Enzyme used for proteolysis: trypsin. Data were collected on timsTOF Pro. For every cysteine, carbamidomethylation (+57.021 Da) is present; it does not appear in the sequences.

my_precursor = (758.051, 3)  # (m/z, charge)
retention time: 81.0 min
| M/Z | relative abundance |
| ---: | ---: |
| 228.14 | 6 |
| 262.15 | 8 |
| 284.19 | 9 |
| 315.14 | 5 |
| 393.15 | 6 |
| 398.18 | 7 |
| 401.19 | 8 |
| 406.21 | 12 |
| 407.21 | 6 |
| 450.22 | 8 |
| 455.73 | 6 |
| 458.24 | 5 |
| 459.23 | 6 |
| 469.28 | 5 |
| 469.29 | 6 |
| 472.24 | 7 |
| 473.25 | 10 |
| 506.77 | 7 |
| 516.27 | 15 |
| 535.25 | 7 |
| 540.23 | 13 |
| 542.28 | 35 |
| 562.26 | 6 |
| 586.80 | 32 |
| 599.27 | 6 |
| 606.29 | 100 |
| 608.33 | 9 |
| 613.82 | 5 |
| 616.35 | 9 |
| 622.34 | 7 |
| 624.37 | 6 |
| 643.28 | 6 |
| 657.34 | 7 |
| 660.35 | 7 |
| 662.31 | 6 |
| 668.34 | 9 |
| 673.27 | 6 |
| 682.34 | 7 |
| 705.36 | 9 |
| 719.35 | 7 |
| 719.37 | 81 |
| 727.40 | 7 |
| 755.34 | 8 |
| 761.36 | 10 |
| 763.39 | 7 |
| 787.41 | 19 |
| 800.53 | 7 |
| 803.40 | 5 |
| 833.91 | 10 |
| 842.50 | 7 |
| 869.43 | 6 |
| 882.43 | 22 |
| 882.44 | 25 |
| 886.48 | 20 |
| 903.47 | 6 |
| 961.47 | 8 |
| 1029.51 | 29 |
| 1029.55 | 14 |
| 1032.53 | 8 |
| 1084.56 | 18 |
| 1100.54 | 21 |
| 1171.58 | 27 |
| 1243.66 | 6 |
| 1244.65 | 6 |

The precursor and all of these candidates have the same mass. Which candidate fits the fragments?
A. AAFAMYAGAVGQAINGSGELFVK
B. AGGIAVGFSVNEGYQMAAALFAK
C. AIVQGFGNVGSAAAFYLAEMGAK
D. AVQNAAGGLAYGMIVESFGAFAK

Result: C, AIVQGFGNVGSAAAFYLAEMGAK.

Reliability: secure, 99%
Fragment ions:
b3 284.19
y4 406.21
b5 469.28
y5 535.25
y6 606.29
b6 616.35
y7 719.37
b8 787.41
b9-NH3 869.43
y8 882.44
b9 886.48
y9 1029.51
b12-NH3 1084.56
y10 1100.54
y11 1171.58
b14 1243.66
b14 13C 1244.65